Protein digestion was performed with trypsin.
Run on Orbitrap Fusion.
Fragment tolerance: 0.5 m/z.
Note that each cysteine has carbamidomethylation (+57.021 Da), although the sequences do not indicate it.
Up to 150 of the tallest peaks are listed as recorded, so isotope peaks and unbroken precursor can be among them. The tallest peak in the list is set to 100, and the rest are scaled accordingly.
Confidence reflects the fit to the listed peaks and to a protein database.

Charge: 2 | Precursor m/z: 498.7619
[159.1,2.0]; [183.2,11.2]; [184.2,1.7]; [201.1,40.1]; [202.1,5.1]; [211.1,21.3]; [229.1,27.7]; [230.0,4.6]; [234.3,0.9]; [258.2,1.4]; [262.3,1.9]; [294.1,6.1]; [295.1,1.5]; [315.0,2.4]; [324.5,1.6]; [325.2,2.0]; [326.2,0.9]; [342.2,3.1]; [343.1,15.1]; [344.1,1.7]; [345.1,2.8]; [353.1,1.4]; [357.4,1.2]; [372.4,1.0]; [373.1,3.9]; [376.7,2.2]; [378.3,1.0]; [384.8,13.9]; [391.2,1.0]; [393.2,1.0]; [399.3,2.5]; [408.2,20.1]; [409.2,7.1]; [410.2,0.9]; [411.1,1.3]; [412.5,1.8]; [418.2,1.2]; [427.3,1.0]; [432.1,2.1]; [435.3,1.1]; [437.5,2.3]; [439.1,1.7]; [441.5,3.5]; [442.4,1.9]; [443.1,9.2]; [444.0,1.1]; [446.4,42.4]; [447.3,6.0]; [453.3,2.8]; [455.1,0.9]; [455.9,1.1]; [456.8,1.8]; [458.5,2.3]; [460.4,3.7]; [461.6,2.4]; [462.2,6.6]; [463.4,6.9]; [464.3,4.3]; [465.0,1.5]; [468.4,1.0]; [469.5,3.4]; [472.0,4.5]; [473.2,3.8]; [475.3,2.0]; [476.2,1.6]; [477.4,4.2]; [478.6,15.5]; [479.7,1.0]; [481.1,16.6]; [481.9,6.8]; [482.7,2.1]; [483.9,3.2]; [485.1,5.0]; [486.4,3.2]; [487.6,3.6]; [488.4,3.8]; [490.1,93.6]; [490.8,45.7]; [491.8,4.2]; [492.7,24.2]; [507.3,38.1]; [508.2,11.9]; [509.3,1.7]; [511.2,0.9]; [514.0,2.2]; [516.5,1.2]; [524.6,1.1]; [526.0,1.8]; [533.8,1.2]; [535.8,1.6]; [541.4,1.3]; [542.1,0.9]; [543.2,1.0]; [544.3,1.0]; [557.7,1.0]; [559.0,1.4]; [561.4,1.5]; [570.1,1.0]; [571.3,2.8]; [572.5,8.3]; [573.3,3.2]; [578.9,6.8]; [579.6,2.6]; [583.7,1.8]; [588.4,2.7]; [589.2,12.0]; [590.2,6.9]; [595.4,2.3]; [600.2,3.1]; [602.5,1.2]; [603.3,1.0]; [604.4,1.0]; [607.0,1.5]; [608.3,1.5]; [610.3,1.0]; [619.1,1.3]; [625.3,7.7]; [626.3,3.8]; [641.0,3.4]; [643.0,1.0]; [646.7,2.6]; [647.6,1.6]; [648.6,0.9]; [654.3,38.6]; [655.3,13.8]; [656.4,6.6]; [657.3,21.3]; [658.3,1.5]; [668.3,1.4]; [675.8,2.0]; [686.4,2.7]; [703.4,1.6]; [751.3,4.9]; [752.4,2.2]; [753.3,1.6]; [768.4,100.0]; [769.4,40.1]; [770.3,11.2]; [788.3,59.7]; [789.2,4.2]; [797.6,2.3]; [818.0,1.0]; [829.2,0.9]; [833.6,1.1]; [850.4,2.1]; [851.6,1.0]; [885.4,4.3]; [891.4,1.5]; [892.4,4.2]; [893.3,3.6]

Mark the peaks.
- a2, 201.1
- b2-H2O, 211.1
- b2, 229.1
- y2, 294.1
- a3, 315.0
- b3-H2O, 325.2
- b3, 343.1
- y6++, 384.8
- y3, 408.2
- y3 iso1, 409.2
- a4, 462.2
- y4, 507.3
- y4 iso1, 508.2
- b5-H2O, 571.3
- b5, 589.2
- y5, 654.3
- y5 iso1, 655.3
- y6-NH3, 751.3
- y6-NH3 iso1, 752.4
- y6, 768.4
- y6 iso1, 769.4
- b7, 850.4

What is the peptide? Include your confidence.
DLNFVNFK (prob. 99%)

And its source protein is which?
Penicillin-binding transpeptidase domain-containing protein (PTZ04_07860, A0ABT5UNA4), residues 126 to 133 (not unique: other genes encoding it, 2).

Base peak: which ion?
The ion observed at m/z 768.4 is y6. It represents the last 6 residues (NFVNFK), charge 1+.